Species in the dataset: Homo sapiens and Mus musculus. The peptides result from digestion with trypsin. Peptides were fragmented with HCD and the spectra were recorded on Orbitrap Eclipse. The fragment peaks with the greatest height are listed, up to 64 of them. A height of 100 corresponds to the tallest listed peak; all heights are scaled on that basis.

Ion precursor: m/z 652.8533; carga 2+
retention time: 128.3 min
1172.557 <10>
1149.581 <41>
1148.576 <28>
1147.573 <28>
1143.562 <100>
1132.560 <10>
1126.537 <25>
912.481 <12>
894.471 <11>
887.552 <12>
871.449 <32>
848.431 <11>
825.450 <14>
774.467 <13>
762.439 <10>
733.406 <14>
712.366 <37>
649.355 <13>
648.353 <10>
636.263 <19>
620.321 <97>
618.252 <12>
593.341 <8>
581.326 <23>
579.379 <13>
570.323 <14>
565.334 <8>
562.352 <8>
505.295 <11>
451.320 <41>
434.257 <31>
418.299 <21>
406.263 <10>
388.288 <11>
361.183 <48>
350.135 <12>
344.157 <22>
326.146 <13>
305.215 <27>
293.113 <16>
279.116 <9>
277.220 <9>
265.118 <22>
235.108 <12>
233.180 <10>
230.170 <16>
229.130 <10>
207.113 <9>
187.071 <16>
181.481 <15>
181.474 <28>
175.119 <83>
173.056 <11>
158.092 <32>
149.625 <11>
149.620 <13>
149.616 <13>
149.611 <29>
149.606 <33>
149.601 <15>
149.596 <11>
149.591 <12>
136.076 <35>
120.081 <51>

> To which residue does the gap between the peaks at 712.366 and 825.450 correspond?
With a residue mass of 113.084, leucine or isoleucine (L/I) matches the gap of 113.084.

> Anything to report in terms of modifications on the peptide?
Yes, the following: a TMTpro tag on the N-terminus.

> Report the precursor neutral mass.
Evaluating 2 × (m/z − 1.00728) gives 1303.692 Da.

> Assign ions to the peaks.
y(1) +R 175.119, y(5) 593.341, y(7) +FM 871.449, b(1) +[+304.2071]-E 434.257, b(2) +F 581.326, b(3) +M 712.366, b(4) +L 825.450, b(5) +S 912.481, y(1)-NH3 158.092, y(2)-NH3 229.130, b(5)-H2O 894.471, a(1) 406.263, immonium F 120.081, intact tag 305.215

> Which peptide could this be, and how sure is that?
[+304.2071]-EFMLSFAR
Chance of being right: 0.99

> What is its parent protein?
SWI/SNF-related matrix-associated actin-dependent regulator of chromatin subfamily D member 1 (SMARCD1, Q96GM5, Homo sapiens), residues 439 to 446; number of other genes with the same peptide: 1.

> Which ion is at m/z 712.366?
The peak at m/z 712.366 is b(3): the first 3 residues (EFM), charge 1+.